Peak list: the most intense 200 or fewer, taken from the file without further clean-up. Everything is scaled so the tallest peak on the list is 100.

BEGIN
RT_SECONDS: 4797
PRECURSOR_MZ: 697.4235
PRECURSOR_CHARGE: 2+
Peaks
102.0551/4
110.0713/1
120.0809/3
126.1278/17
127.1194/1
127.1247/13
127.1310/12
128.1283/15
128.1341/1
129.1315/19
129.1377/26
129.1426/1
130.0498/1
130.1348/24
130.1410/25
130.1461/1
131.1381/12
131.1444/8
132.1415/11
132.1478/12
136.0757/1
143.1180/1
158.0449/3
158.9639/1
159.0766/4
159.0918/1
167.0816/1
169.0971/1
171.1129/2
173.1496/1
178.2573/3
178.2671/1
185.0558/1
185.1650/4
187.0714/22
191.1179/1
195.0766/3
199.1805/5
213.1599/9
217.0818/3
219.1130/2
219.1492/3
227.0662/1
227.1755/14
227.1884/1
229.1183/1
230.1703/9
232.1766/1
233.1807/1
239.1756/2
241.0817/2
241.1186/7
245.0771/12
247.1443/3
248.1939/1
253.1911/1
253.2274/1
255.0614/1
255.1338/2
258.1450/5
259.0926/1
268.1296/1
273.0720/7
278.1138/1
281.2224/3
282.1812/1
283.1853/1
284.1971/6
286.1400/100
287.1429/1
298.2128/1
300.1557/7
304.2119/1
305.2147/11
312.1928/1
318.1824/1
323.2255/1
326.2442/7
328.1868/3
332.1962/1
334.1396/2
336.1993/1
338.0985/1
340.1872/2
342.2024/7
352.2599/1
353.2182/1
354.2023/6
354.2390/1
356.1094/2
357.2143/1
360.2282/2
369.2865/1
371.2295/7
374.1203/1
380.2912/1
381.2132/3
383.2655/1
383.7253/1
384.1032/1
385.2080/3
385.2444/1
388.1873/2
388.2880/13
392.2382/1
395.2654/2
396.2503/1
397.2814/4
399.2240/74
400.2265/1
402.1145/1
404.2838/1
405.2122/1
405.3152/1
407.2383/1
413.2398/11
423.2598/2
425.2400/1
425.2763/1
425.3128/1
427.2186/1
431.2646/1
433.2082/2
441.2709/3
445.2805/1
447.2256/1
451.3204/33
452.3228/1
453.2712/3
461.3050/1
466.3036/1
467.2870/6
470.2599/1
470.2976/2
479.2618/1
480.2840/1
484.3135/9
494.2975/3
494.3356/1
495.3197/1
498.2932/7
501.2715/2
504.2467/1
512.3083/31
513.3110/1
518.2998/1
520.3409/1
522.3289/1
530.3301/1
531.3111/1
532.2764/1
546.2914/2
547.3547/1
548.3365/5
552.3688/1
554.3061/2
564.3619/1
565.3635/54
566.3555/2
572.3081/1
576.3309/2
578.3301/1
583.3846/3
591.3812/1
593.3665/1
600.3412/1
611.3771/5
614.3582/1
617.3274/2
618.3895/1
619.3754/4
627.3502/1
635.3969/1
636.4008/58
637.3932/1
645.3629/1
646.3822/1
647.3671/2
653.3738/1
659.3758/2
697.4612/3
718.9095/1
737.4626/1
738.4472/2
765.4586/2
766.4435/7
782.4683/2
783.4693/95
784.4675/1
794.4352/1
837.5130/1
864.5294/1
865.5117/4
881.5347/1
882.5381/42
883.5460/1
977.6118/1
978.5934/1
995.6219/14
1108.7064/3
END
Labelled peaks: 451.3204 y1, 565.3635 y2, 636.4008 y3, 783.4693 y4, 882.5381 y5, 995.6219 y6, 1108.7064 y7, 187.0714 b2, 286.1400 b3, 399.2240 b4, 512.3083 b5, 611.3771 b6, 547.3547 y2-H2O, 548.3365 y2-NH3, 618.3895 y3-H2O, 619.3754 y3-NH3, 765.4586 y4-H2O, 766.4435 y4-NH3, 865.5117 y5-NH3, 978.5934 y6-NH3, 268.1296 b3-H2O, 381.2132 b4-H2O, 494.2975 b5-H2O, 593.3665 b6-H2O, 159.0766 a2, 258.1450 a3, 371.2295 a4, 484.3135 a5, 583.3846 a6, 143.1180 internal AV-CO, 171.1129 internal AV, 185.1650 internal VL-CO, 191.1179 internal FA-CO, 199.1805 internal LL-CO, 213.1599 internal VL, 219.1130 internal FA, 219.1492 internal VF-CO, 227.1755 internal LL, 247.1443 internal VF, 284.1971 internal AVL, 318.1824 internal VFA, 326.2442 internal VLL, 360.2282 internal LVF, 397.2814 internal AVLL, 425.3128 internal VLLV, 431.2646 internal LVFA, 120.0809 imm F, 305.2147 intact tag, 126.1278 reporter ion, 127.1194 reporter ion, 127.1247 reporter ion, 127.1310 reporter ion, 128.1283 reporter ion, 128.1341 reporter ion, 129.1315 reporter ion, 129.1377 reporter ion, 129.1426 reporter ion, 130.1348 reporter ion, 130.1410 reporter ion, 130.1461 reporter ion, 131.1381 reporter ion, 131.1444 reporter ion, 132.1415 reporter ion, 132.1478 reporter ion, 287.1429 b3 M+1, 400.2265 b4 M+1, 452.3228 y1 M+1, 513.3110 b5 M+1, 784.4675 y4 M+1, 883.5460 y5 M+1
Top hit: DAVLLVFANK[TMTpro] (0.99)
Modifications: a TMTpro tag on K10
Mass error: +1.7 ppm
Matched intensity: 78%
Bonds covered: 8 of 9
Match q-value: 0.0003
Precursor neutral mass: 1392.832 Da
Order not fixed by the main ion series: D1-A2

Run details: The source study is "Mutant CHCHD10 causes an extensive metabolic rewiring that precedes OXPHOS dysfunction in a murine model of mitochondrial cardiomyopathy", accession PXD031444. Biological source: Mus musculus. Conditions of this sample: material: heart. Digestion: trypsin. Which instrument and fragmentation? Orbitrap Fusion Lumos and HCD.